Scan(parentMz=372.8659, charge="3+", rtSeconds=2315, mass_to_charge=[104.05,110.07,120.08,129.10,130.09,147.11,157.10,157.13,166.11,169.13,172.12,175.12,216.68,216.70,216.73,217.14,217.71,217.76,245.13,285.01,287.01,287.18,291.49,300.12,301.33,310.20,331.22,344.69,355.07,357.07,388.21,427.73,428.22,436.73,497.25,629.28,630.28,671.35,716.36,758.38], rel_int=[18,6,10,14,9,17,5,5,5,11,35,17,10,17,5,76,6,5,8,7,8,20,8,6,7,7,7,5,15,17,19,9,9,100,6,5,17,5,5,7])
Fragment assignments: y1 = 175.12, y2 = 331.22, y2²⁺ = 166.11, y4²⁺ = 287.18, y5²⁺ = 344.69, y6²⁺ = 388.21, y7²⁺ = 436.73, y7³⁺ = 291.49, b2 = 245.13, y5-NH3 = 671.35, y6-NH3 = 758.38, y7-H2O²⁺ = 427.73, y7-NH3²⁺ = 428.22, a2 = 217.14, internal PSD = 300.12, M immonium = 104.05
Potential peptides:
1) MIPSDLERR - 0.99
Modified residues: none
Elemental formula: C46H81N15O15S
Theoretical neutral mass: 1115.5757 Da
Precursor error: +0.1 ppm
Share of listed intensity explained: 56%
Cleavages seen: 6 of 8
Taxon: Mus musculus

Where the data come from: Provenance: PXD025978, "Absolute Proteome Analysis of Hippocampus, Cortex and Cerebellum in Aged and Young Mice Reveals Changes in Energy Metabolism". The biological source of the sample is Mus musculus. Sample details: strain: C57BL/10J; extract: SDS lysate, MED FASP LysC and trypsin digest. The proteins underwent trypsin digestion. The measurements used Q Exactive HF as the mass spectrometer and HCD for fragmentation.